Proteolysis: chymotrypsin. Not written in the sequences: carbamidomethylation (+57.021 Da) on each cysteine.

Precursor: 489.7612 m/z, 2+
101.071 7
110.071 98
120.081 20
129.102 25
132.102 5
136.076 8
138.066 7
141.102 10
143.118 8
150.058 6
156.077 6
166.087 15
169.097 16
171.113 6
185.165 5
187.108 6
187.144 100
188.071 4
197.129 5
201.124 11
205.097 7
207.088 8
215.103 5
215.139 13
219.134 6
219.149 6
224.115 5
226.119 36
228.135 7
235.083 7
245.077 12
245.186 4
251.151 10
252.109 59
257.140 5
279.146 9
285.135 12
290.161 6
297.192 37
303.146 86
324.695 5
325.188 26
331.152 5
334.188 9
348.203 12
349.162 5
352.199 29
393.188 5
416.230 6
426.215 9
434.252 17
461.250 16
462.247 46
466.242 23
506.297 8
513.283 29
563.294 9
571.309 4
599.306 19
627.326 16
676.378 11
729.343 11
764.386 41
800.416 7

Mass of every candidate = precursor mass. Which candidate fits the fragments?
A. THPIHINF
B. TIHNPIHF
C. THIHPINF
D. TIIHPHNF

Candidate B, TIHNPIHF. b and y ions with a match: 1 for A, 11 for B, 3 for C and 3 for D.

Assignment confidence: 99%
Fragment annotation:
m/z 166.087: y1
m/z 303.146: y2
m/z 416.230: y3
m/z 513.283: y4
m/z 627.326: y5
m/z 764.386: y6
m/z 215.139: b2
m/z 352.199: b3
m/z 466.242: b4
m/z 563.294: b5
m/z 676.378: b6
m/z 285.135: y2-H2O
m/z 197.129: b2-H2O
m/z 334.188: b3-H2O
m/z 187.144: a2
m/z 224.115: int(HN-CO)
m/z 251.151: int(IH)
m/z 252.109: int(HN)
m/z 325.188: int(NPI)
m/z 348.203: int(PIH)
m/z 349.162: int(HNP)
m/z 462.247: int(IHNP)
m/z 110.071: imm H
m/z 120.081: imm F